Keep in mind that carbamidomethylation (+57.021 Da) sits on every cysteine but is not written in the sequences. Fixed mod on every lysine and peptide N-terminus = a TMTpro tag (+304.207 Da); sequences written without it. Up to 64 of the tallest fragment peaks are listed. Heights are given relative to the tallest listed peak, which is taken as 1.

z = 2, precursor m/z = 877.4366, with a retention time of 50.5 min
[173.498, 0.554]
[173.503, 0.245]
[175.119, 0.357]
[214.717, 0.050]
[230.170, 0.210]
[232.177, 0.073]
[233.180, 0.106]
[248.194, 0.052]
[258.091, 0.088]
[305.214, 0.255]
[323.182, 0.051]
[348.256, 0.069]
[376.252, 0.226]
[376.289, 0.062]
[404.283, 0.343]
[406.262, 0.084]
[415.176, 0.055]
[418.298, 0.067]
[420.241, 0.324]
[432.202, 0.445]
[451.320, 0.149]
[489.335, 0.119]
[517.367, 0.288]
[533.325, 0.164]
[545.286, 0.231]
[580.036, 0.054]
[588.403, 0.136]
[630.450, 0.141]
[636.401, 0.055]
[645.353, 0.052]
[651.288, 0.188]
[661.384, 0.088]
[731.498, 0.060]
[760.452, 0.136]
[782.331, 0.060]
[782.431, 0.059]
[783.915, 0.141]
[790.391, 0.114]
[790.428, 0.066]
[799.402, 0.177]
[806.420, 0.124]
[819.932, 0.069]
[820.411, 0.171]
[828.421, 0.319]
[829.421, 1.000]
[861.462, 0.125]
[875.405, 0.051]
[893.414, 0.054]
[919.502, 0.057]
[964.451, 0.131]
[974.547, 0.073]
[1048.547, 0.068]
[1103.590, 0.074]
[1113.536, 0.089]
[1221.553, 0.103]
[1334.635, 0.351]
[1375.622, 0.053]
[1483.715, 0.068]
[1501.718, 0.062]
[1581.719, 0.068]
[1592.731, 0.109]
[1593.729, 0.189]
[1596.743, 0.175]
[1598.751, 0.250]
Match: DIQEALESCQTR
How sure: confident
Modifications: only the fixed ones
Calculated monoisotopic mass: 1752.8637 Da
Mass error: -2.9 ppm
Intensity explained: 24%
Bond coverage: 8 of 11
Organism: Rattus norvegicus
Precursor neutral mass: 1752.859 Da
Order taken from the database: S8-T11
Fragment assignments: 175.119 y1 +R, 651.288 y5, 893.414 y7 +LE, 964.451 y8 +A, 1221.553 y10 +QE, 1334.635 y11 +I, 420.241 b1 +D, 533.325 b2 +I, 661.384 b3 +Q, 790.428 b4 +E, 861.462 b5 +A, 974.547 b6 +L, 1103.590 b7 +E, 875.405 y7-18, 305.214 cleaved tag

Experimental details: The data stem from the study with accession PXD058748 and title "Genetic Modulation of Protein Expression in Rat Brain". Species: Rattus norvegicus. Sample conditions: material: whole brain. Proteolytic enzyme: trypsin. Run on Orbitrap Fusion, fragmented with HCD.